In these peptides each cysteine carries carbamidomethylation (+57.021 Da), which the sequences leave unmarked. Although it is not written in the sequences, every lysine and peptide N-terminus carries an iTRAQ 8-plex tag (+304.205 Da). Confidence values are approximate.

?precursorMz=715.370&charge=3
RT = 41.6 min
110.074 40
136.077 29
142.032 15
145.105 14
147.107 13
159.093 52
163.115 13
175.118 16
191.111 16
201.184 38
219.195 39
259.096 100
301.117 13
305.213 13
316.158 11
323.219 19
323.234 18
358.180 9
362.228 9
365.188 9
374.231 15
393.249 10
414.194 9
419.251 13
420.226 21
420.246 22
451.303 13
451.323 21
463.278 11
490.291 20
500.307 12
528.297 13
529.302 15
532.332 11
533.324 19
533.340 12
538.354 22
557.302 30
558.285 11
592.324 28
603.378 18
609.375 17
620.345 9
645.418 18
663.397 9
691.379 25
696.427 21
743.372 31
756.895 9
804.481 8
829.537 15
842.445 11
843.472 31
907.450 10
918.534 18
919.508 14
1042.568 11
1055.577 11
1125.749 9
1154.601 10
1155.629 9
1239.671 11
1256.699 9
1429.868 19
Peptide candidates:
1. DHWYPVSLVEDLNPR - fairly high
Modifications: only the fixed ones
Formula: C91[13C]7H146N25[15N]O28
Matched intensity: 24%
Bonds covered: 6 of 14
Neutral mass: 2143.088 Da
Matched peaks:
110.074,imm(H)
136.077,imm(Y)
159.093,imm(W)
175.118,y1
305.213,intact tag
420.246,b1
529.302,a2
557.302,b2
743.372,b3
756.895,b10-H2O++
842.445,y7
1042.568,y9

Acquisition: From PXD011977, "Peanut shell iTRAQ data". The sample material stems from Arachis hypogaea. Sample conditions: run type: fraction series; material: shell; extract: high-pH reversed-phase peptide fraction; itraq channels: mixed treatment conditions. The digesting enzyme was trypsin. Tandem mass spectra were obtained on TripleTOF 5600.